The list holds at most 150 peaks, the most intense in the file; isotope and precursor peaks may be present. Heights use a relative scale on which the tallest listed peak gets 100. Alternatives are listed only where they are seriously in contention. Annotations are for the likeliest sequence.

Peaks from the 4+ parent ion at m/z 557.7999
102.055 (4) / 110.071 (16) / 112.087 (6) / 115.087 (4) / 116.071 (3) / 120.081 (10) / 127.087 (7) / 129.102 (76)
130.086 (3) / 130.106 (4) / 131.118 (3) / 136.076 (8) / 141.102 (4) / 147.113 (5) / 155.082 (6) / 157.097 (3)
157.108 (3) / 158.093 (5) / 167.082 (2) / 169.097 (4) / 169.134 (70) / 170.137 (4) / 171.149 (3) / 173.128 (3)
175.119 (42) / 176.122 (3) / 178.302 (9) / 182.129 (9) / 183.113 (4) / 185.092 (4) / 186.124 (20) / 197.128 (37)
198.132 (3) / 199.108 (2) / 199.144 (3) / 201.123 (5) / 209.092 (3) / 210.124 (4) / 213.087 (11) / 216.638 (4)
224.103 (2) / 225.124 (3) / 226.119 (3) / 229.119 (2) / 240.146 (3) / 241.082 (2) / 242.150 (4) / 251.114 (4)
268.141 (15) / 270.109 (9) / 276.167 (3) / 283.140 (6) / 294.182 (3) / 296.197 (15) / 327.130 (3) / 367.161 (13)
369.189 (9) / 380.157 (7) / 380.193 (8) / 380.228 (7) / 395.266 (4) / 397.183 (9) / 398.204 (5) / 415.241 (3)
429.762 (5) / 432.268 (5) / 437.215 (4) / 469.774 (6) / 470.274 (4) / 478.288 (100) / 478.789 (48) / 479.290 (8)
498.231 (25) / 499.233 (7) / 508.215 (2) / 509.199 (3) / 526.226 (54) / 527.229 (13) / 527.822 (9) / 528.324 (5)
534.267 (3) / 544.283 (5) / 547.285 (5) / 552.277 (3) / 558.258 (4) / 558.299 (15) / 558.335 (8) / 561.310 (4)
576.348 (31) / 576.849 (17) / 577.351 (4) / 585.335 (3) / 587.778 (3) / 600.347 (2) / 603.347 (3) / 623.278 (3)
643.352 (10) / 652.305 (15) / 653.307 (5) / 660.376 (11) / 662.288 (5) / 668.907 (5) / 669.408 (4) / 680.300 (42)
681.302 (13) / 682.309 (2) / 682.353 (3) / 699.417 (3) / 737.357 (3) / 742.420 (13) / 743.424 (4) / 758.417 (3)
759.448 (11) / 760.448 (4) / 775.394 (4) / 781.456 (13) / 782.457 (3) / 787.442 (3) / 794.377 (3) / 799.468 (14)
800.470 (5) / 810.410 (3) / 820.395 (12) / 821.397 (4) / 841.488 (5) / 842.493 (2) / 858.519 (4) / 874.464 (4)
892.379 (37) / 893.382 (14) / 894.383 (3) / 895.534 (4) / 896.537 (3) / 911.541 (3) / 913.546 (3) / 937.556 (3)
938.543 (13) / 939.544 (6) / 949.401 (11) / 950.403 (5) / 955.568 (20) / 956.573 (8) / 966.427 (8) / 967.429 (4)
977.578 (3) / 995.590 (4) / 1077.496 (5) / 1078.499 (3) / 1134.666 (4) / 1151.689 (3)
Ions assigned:
- y1, 175.12
- y3, 432.27
- y3++, 216.64
- y4, 561.31
- y5, 660.38
- y6, 759.45
- y6++, 380.23
- y7, 858.52
- y7++, 429.76
- y8, 955.57
- y8++, 478.29
- y9++, 527.82
- y10, 1151.69
- y10++, 576.35
- y12++, 668.91
- b2, 268.14
- b3, 397.18
- b4, 526.23
- b5, 623.28
- b6, 680.30
- b8, 892.38
- b9, 949.40
- b10, 1077.50
- b11++, 587.78
- y1-H2O, 157.11
- y1-NH3, 158.09
- y3-NH3, 415.24
- y4-NH3, 544.28
- y5-NH3, 643.35
- y6-NH3, 742.42
- y7-NH3, 841.49
- y8-H2O, 937.56
- y8-NH3, 938.54
- y8-NH3++, 469.77
- y10-NH3, 1134.67
- b2-NH3, 251.11
- b3-NH3, 380.16
- b4-H2O, 508.22
- b4-NH3, 509.20
- b6-H2O, 662.29
- a2, 240.15
- a3, 369.19
- a4, 498.23
- a6, 652.31
- internal PG-CO, 127.09
- internal PG, 155.08
- internal PV-CO, 169.13
- internal VV-CO, 171.15
- internal PD-CO, 185.09
- internal GK, 186.12
- internal PV, 197.13
- internal VV, 199.14
- internal VE-CO, 201.12
- internal PD, 213.09
- internal VE, 229.12
- internal GPD, 270.11
- internal PVP, 294.18
- internal VPV, 296.20
- internal GPDG, 327.13
- internal PGPD, 367.16
- internal VPVV, 395.27
- internal PDGK, 398.20
- internal PGPDGK, 552.28
- E immonium, 102.06
- R-NH3 immonium, 112.09
- internal PV-CO 13C, 170.14
- y1 13C, 176.12
- internal PV 13C, 198.13
- y8-NH3++ 13C, 470.27
- y8++ 13C, 478.79
- y8++ 13C2, 479.29
- a4 13C, 499.23
- b4 13C, 527.23
- y9++ 13C, 528.32
- y10++ 13C, 576.85
- y10++ 13C2, 577.35
- a6 13C, 653.31
- y12++ 13C, 669.41
- b6 13C, 681.30
- b6 13C2, 682.31
- y6-NH3 13C, 743.42
- y6 13C, 760.45
- y7-NH3 13C, 842.49
- b8 13C, 893.38
- b8 13C2, 894.38
- y8-NH3 13C, 939.54
- b9 13C, 950.40
- y8 13C, 956.57
- b10 13C, 1078.50
Proposed peptide: [Gln->pyro-Glu]-QREEPGPDGKPVPVVVETRR (0.99)
Modifications: cyclisation to pyroglutamate on the N-terminus
Theoretical neutral mass: 2227.1709 Da
Error: -0.2 ppm
Matched intensity: 73%
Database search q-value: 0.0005
Organism: Scylla paramamosain
Precursor neutral mass: 2227.170 Da

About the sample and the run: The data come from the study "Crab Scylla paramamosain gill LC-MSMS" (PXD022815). Sample from Scylla paramamosain. The enzyme used for digestion was trypsin. Measured on Orbitrap Fusion Lumos (HCD).